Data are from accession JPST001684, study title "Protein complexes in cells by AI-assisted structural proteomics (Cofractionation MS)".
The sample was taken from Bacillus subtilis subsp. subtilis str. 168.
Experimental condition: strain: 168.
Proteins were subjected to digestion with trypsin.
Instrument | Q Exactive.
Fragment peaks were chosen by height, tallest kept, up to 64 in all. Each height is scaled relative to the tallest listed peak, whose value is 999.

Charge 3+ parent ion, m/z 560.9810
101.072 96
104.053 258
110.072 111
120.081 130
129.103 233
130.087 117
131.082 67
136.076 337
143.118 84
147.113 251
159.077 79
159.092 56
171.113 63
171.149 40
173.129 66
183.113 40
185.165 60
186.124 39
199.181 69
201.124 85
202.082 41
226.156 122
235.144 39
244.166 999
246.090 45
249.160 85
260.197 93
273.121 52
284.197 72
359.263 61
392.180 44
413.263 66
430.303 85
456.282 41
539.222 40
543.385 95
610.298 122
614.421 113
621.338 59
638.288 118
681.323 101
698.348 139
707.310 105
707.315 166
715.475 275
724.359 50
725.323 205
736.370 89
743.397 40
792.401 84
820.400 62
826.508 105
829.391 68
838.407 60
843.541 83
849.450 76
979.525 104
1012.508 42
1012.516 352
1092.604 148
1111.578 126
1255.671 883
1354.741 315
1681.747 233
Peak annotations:
immonium Q	101.072
immonium H	110.072
y1-H2O	129.103
y1-NH3	130.087
a2	131.082
y1	147.113
b2	159.077
y2	260.197
internal LAV	284.197
y3	359.263
y8-H2O 2+	413.263
y4	430.303
b5	539.222
y5	543.385
a6	610.298
y6	614.421
b6	638.288
b7-H2O	707.310
y7	715.475
b7	725.323
b8-H2O	820.400
y8-NH3	826.508
b8	838.407
Best match: SAEHNVSLQTALAVIK, confident, 99%
Mods: none | Theoretical neutral mass: 1679.9206 Da | Share of listed intensity explained: 31% | Backbone bonds with an ion: 12 of 15 | Measured neutral mass: 1679.921 Da | Stretches of unproven order: S1-A2, E3-N5